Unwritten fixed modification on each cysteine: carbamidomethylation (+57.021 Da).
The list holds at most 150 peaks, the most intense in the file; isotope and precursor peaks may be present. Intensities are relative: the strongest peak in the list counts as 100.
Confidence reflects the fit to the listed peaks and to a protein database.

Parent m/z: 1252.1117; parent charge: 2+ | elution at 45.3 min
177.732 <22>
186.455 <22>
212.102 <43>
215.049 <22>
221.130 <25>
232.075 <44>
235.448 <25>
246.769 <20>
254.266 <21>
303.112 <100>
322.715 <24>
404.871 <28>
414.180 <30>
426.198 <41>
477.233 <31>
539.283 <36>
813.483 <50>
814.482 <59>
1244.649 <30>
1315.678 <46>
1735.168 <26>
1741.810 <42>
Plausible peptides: {"ACAVTFIDYFANESTPAAADIKK": 0.60, "another sequence or form": 0.40}
Neutral mass: 2502.209 Da
Peaks accounted for: 813.48 [y8], 1244.65 [y12], 1315.68 [y13], 232.08 [b2], 303.11 [b3], 426.20 [int. PAAAD], 477.23 [int. TFID], 539.28 [int. PAAADI]

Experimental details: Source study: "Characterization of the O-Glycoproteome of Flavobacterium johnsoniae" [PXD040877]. Source organism: Flavobacterium johnsoniae UW101. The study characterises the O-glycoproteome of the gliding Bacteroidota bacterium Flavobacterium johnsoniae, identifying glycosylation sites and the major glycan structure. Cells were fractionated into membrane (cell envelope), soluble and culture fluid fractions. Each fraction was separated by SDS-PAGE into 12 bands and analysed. Sample conditions: strain: UW101; extract: SDS-PAGE gel bands, trypsin digest. Cleaved with trypsin. Instrument for these spectra: Orbitrap Fusion Lumos.